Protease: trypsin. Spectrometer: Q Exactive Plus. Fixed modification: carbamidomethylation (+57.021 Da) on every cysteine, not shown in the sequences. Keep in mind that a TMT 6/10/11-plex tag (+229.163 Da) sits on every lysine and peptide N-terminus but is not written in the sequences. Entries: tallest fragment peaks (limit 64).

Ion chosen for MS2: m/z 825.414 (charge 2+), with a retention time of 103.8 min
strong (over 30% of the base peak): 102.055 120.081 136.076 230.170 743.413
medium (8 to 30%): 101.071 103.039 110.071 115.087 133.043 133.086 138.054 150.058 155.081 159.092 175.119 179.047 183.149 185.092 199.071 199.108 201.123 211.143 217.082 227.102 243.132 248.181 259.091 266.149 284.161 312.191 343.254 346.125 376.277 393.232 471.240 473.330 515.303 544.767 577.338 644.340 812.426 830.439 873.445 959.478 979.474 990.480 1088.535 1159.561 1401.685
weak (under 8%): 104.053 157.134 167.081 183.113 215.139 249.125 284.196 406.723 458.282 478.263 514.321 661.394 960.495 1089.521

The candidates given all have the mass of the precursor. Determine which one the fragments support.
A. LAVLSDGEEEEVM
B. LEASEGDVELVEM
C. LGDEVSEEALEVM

It is C, LGDEVSEEALEVM. Compare the matched b and y ions: 4 for A, 3 for B and 11 for C.

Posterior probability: 0.99
Fragment annotation: 102.06 is E immonium; 104.05 is M immonium; 150.06 is y1; 230.17 is whole tag; 249.13 is y2; 343.25 is b1; 346.13 is int SEE; 515.30 is b3; 644.34 is b4; 743.41 is b5; 812.43 is b6-18; 830.44 is b6; 959.48 is b7; 1088.54 is b8; 1159.56 is b9; 1401.69 is b11